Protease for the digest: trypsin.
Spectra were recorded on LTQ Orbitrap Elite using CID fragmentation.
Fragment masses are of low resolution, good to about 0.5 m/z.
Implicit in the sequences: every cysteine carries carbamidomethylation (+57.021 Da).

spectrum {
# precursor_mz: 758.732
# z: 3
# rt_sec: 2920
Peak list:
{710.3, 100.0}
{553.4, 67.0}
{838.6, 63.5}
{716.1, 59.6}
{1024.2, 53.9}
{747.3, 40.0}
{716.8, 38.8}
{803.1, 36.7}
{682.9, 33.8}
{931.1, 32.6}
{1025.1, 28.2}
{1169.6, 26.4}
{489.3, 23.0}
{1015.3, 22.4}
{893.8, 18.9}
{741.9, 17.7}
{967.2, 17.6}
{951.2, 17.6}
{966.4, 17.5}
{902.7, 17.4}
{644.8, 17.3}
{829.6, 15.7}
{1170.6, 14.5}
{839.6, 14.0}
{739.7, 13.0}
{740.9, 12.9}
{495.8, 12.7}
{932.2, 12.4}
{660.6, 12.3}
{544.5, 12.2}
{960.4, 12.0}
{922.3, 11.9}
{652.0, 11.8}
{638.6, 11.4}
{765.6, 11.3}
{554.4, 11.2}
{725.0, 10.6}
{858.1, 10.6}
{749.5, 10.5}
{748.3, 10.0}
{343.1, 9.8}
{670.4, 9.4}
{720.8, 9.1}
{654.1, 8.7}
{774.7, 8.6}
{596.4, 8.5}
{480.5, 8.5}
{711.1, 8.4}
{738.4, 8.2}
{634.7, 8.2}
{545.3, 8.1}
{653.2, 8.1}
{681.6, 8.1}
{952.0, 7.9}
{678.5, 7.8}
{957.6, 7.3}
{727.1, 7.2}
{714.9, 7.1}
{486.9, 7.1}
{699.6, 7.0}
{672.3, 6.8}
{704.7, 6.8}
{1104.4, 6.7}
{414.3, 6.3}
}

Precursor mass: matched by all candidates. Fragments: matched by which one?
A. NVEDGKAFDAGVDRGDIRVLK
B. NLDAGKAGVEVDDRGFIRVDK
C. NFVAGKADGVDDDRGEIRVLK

B. b and y ions that find a matching peak: 4 for A, 19 for B and 8 for C.

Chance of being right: 0.99
Assigned peaks: b20+++ or b8-NH3 (710.3), y9++ or y15-H2O+++ (553.4), y15++ (838.6), y19++ (1024.2), y14++ (803.1), y17++ (931.1), b12 (1169.6), y18++ (966.4), y16++ (902.7), b12 iso1 (1170.6), y8++ (495.8), y11++ (660.6), y12++ (725.0), b15++ (749.5), b3 (343.1), b7 (670.4), b14++ or y20+++ (720.8), y13++ (774.7), b4 (414.3)